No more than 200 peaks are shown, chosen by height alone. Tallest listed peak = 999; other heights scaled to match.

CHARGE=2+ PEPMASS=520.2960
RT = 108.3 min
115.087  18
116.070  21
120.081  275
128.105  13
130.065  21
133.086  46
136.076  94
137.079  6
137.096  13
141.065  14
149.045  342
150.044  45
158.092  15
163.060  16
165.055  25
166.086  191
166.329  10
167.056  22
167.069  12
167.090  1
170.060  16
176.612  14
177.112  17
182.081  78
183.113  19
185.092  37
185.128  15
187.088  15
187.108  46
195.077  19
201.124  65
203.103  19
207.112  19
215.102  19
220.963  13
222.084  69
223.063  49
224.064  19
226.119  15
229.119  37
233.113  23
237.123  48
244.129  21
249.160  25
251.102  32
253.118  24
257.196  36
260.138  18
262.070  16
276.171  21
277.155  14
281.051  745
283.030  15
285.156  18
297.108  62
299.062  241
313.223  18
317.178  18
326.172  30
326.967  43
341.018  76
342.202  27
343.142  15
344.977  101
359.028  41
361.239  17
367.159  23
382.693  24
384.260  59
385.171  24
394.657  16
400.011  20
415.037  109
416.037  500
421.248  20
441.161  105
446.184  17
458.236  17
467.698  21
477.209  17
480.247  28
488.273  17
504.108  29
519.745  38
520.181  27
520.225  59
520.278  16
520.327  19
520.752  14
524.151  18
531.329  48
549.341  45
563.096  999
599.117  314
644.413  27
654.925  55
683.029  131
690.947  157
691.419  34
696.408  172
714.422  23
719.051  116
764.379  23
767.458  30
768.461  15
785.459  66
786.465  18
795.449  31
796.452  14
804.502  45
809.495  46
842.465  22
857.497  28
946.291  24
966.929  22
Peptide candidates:
1. ETIFKLAAF (prob. 90%)
Calculated mass: 1038.5750 Da
Share of listed intensity explained: 13%
Bond coverage: 6 of 8
Organism: Homo sapiens
Observed mass: 1038.577 Da
Matched peaks:
* 120.081 = F immonium
* 166.086 = y1
* 203.103 = a2
* 237.123 = y2
* 326.172 = b3-H2O
* 421.248 = y4
* 549.341 = y5
* 696.408 = y6
* 714.422 = b6-H2O
* 785.459 = b7-H2O
* 786.465 = b7-H2O 13C
* 809.495 = y7

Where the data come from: Sample: Homo sapiens. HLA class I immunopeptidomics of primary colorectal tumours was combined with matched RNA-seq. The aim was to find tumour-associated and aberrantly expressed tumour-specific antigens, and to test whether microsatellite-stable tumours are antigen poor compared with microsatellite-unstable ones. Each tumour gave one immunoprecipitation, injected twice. There was no protease digestion in this experiment. Acquired on Orbitrap Ascend.